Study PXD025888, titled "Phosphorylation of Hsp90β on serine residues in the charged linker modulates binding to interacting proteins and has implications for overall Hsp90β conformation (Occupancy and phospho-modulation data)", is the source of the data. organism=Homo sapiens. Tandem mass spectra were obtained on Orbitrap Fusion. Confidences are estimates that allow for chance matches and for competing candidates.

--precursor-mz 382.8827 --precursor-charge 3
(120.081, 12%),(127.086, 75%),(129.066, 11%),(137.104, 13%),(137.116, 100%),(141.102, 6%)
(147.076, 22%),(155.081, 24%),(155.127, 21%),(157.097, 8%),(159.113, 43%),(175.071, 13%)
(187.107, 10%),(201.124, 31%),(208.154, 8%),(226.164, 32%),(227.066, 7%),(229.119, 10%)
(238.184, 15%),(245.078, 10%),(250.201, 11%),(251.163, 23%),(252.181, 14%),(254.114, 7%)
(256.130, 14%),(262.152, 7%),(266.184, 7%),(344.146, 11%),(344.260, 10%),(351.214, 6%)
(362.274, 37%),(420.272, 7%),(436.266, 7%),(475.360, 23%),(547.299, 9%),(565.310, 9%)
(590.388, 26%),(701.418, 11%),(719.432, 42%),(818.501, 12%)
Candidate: GPSSVEDIK(+8.01)AK(+8.01) - 99%
Elemental formula: C36[13C]12H83N9[15N]4O18
Calculated mass: 1145.6263 Da
Intensity explained: 81%
Protein: Nucleophosmin (NPM1, P06748)
Order taken from the database: G1-P2
Peaks accounted for:
y1: 155.127
y2: 226.164
y3: 362.274
y4: 475.360
y4++: 238.184
y5: 590.388
y6: 719.432
y7: 818.501
b2: 155.081
y1-H2O: 137.116
y2-H2O: 208.154
y3-H2O: 344.260
y6-H2O: 701.418
y6-H2O++: 351.214
a2: 127.086
internal SS-CO: 147.076
internal SV-CO: 159.113
internal SS: 175.071
internal SV: 187.107
internal VE-CO: 201.124
internal ED-H2O: 227.066
internal VE: 229.119
internal ED: 245.078
internal IK(+8.01): 250.201
internal VED: 344.146
internal DIK(+8.01)A: 436.266